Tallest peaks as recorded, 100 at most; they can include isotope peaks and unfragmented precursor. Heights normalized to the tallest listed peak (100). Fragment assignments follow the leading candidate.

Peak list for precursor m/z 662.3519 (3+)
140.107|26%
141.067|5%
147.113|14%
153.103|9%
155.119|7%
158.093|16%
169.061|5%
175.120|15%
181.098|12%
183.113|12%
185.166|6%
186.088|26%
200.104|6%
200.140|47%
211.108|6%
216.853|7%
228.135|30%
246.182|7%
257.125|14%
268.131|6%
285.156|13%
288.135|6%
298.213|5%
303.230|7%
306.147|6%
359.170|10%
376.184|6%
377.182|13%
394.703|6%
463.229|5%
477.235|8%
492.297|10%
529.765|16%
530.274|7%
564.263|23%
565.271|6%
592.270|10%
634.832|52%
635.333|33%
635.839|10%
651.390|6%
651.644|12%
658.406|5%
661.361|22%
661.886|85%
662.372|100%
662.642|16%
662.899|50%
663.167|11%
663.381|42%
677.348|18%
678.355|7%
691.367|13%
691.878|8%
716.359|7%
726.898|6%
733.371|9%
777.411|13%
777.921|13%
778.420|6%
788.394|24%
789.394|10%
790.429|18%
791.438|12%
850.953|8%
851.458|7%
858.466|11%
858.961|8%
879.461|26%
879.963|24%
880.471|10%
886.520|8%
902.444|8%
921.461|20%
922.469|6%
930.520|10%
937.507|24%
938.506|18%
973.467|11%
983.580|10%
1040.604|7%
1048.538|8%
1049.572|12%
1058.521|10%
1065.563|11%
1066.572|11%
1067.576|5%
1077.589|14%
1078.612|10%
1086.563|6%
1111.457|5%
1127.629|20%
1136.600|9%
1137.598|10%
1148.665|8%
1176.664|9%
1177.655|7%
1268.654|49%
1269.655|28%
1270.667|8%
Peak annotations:
158.093 → y1-17
175.120 → y1
200.140 → a2
211.108 → b2-17
228.135 → b2
268.131 → b3-17
285.156 → b3
288.135 → int(GFT-18)
306.147 → int(GFT)
377.182 → int(GFTA)
529.765 → y9^2
634.832 → y11^2
635.333 → y11^2 isotope
635.839 → y11^2 2nd isotope
691.367 → y12^2
726.898 → y13^2
777.411 → y14^2
850.953 → y15^2
851.458 → y15^2 isotope
879.461 → y16^2
879.963 → y16^2 isotope
880.471 → y16^2 2nd isotope
921.461 → y8
922.469 → y8 isotope
1058.521 → y9
1268.654 → y11
1269.655 → y11 isotope
1270.667 → y11 2nd isotope
Potential peptides:
  NLGFTAIPLHGQMSQSKR (confidence 0.99)
Modifications: none
Formula: C86H141N27O25S
Calculated mass: 1984.0313 Da
Precursor mass error: +1.3 ppm
Share of listed intensity explained: 33%
Bond coverage: 9 of 17
From protein: Probable ATP-dependent RNA helicase DDX47 (DDX47, Q9H0S4)
Residues: 285-302
Measured neutral mass: 1984.034 Da

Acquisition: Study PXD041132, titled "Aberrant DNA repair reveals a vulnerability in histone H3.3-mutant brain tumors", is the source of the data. Species: Homo sapiens. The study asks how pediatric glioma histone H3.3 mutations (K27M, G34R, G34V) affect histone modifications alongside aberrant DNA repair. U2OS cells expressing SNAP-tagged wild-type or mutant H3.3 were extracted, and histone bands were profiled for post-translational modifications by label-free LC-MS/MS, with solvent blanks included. Sample details: strain: U2OS; material: cells (histone gel bands from total extract). The digesting enzyme was trypsin. Peptides were fragmented with HCD and the spectra were recorded on Q Exactive HF.